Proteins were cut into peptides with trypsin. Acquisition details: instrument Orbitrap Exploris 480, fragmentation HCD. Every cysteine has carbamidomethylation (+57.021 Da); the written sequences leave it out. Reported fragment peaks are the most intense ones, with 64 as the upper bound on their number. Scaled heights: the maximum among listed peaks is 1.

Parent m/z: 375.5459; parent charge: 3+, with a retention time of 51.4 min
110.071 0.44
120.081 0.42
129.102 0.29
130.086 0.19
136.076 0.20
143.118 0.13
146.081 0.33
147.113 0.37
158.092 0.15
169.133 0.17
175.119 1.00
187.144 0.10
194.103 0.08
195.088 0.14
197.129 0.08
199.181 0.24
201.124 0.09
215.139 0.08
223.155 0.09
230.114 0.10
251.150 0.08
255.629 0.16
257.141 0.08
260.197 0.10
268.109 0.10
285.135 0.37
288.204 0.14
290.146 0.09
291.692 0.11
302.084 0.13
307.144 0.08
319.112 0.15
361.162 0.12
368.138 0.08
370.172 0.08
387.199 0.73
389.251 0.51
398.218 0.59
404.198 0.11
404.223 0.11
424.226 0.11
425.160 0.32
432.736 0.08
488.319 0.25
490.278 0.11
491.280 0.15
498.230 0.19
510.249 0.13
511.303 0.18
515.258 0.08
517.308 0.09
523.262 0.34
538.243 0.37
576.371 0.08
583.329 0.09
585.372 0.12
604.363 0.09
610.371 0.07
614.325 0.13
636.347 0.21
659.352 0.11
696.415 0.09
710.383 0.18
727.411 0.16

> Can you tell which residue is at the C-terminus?
Arginine, symbol R.

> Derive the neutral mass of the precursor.
Mass (neutral) 1123.616 Da, computed as (m/z − 1.00728) × 3.

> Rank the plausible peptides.
LFHIVQPDR
Confidence: 0.99

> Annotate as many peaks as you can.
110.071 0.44 immonium H
120.081 0.42 immonium F
129.102 0.29 ?
130.086 0.19 ?
136.076 0.20 ?
143.118 0.13 ?
146.081 0.33 ?
147.113 0.37 ?
158.092 0.15 y1-NH3
169.133 0.17 ?
175.119 1.00 y1
187.144 0.10 ?
194.103 0.08 y3++
195.088 0.14 ?
197.129 0.08 ?
199.181 0.24 ?
201.124 0.09 ?
215.139 0.08 ?
223.155 0.09 ?
230.114 0.10 ?
251.150 0.08 ?
255.629 0.16 ?
257.141 0.08 ?
260.197 0.10 ?
268.109 0.10 ?
285.135 0.37 ?
288.204 0.14 ?
290.146 0.09 y2
291.692 0.11 ?
302.084 0.13 ?
307.144 0.08 ?
319.112 0.15 ?
361.162 0.12 ?
368.138 0.08 ?
370.172 0.08 y3-NH3
387.199 0.73 y3
389.251 0.51 ?
398.218 0.59 b3
404.198 0.11 ?
404.223 0.11 ?
424.226 0.11 y7-NH3++
425.160 0.32 ?
432.736 0.08 y7++
488.319 0.25 ?
490.278 0.11 ?
491.280 0.15 ?
498.230 0.19 y4-NH3
510.249 0.13 ?
511.303 0.18 b4
515.258 0.08 y4
517.308 0.09 ?
523.262 0.34 ?
538.243 0.37 ?
576.371 0.08 ?
583.329 0.09 ?
585.372 0.12 ?
604.363 0.09 ?
610.371 0.07 b5
614.325 0.13 y5
636.347 0.21 ?
659.352 0.11 ?
696.415 0.09 ?
710.383 0.18 y6-NH3
727.411 0.16 y6